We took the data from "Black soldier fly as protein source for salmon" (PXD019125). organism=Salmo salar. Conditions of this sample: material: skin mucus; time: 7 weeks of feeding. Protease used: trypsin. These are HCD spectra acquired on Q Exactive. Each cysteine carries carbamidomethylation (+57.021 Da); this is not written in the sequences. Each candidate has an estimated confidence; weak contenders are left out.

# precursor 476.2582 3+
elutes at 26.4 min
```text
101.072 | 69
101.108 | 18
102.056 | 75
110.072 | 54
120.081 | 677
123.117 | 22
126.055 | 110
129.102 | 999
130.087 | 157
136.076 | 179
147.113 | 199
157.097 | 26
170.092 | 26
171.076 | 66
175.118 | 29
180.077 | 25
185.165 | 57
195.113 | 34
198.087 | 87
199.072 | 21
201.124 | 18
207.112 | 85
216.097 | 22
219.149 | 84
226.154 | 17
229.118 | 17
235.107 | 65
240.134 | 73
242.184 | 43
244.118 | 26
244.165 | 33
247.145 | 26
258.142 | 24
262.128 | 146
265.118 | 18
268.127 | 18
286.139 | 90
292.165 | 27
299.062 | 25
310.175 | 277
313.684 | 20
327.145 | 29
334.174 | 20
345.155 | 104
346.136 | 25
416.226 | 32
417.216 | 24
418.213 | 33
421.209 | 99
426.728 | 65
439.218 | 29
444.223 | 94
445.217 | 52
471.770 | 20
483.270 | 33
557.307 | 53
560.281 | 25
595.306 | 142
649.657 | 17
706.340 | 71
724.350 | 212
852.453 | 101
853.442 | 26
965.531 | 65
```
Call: QSFVLKEGVEYK
Certainty: 0.99
Modifications: none; Elemental formula: C66H103N15O20; Monoisotopic mass: 1425.7504 Da; Precursor error: +1.7 ppm; Matched intensity: 83%; Bonds covered: 8 of 11; Precursor neutral mass: 1425.753 Da; Residues whose order the peaks leave open: Q1-S2, F3-V4, G8-V9
Assigned peaks: 129.102: y1-H2O, 120.081: F immonium, 310.175: y2, 724.350: y6, 147.113: y1, 136.076: Y immonium, 130.087: y1-NH3, 595.306: y5, 345.155: b3-H2O, 852.453: y7, 421.209: y3-H2O, 444.223: b4-H2O, 286.139: int. EGV, 198.087: b2-H2O, 207.112: int. SF-CO, 219.149: int. FV-CO, 102.056: E immonium, 240.134: int. KE-H2O, 706.340: y6-H2O, 101.072: a1, 426.728: y7^2, 965.531: y8, 235.107: int. SF, 557.307: b5-H2O, 242.184: int. LK, 483.270: y8^2, 418.213: y7-NH3^2, 439.218: y3, 292.165: y2-H2O, 247.145: int. FV, 157.097: int. GV, 346.136: b3-NH3, 258.142: int. KE, 216.097: b2, 199.072: b2-NH3, 334.174: int. SFV, 268.127: int. EGV-H2O, 201.124: int. VE-CO, 101.108: K immonium, 229.118: int. VE